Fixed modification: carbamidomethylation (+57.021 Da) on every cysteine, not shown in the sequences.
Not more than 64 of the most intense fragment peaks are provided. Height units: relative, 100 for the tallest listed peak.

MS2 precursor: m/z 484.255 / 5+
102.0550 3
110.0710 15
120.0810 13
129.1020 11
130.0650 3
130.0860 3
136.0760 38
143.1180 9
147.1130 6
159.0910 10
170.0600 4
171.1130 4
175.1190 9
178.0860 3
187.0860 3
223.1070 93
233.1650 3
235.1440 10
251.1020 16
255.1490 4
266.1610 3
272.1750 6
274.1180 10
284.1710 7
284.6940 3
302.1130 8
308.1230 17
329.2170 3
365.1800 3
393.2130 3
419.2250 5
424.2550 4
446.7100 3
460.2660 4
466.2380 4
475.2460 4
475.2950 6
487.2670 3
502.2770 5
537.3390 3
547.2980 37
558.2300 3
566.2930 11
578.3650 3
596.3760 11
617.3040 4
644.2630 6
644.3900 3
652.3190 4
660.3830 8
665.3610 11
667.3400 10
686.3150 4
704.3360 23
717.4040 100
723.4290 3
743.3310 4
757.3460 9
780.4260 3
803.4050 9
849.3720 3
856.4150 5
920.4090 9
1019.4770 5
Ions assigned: y1 +K = 147.1130 | y2 +H = 284.1710 | y4 +AF = 502.2770 | y5 +D = 617.3040 | y6 +S = 704.3360 | y7 +V = 803.4050 | b3 +SKL = 329.2170 | b6 +PGI = 596.3760 | y1-18 = 129.1020 | y1-17 = 130.0860 | y2-18 = 266.1610 | b6-18 = 578.3650 | immonium E = 102.0550 | immonium H = 110.0710 | immonium F = 120.0810 | immonium Y = 136.0760
Possible sequences:
- SKLPGIVAEGRDDLYVSDAFHK: 90%
Modified residues: none
Chemical formula: C108H169N29O34
Calculated mass: 2416.2387 Da
Matched intensity: 24%
Neutral mass: 2416.239 Da
Residues the ladder does not order: S1-L3, P4-I6, V7-Y15, A19-F20

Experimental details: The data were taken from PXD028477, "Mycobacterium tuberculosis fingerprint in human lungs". The study's record names Homo sapiens and Mycobacterium tuberculosis H37Rv. Cleaved with trypsin. Recorded on Q Exactive HF-X.